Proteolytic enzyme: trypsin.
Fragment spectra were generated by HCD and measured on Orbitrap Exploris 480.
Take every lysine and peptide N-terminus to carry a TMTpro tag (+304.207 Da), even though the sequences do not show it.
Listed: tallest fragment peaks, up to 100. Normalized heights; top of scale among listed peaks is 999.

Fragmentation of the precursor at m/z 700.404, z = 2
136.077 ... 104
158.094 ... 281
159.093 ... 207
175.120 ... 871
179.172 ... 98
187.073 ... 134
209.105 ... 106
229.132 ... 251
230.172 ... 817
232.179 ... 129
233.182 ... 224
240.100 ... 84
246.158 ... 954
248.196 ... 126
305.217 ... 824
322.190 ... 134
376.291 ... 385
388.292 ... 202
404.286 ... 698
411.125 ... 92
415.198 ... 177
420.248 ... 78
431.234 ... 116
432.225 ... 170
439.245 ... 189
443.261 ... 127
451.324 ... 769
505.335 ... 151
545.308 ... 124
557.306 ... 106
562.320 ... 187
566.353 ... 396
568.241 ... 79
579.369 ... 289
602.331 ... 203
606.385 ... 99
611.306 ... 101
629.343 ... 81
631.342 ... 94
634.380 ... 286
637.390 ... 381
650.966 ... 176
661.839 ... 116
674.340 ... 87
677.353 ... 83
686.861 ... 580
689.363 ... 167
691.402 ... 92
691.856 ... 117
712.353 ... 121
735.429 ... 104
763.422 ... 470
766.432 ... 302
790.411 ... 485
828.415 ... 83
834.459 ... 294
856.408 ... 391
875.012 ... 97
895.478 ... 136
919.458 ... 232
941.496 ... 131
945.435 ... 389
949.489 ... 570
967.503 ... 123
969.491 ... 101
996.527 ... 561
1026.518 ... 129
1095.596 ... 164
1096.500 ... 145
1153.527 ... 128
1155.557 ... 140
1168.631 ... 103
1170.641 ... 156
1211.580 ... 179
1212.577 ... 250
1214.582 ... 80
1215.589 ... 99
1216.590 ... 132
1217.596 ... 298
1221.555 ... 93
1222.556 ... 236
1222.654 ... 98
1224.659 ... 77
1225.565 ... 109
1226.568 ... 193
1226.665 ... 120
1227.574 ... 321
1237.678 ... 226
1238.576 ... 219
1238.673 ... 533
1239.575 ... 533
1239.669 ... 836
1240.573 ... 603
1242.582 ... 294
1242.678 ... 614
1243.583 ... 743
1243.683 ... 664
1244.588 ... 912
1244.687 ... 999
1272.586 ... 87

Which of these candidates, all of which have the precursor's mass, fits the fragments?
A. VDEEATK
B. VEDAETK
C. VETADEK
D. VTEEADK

Best fit: D
How many b and y ions does each candidate match? 4 for A, 4 for B, 6 for C and 12 for D.

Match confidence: 99%
Peak labels: 305.217 (tag ion), 376.291 (a1), 404.286 (b1), 451.324 (y1), 505.335 (b2), 566.353 (y2), 606.385 (a3), 634.380 (b3), 637.390 (y3), 691.402 (prec-H2O 2+), 735.429 (a4), 763.422 (b4), 766.432 (y4), 834.459 (b5), 895.478 (y5), 949.489 (b6), 996.527 (y6)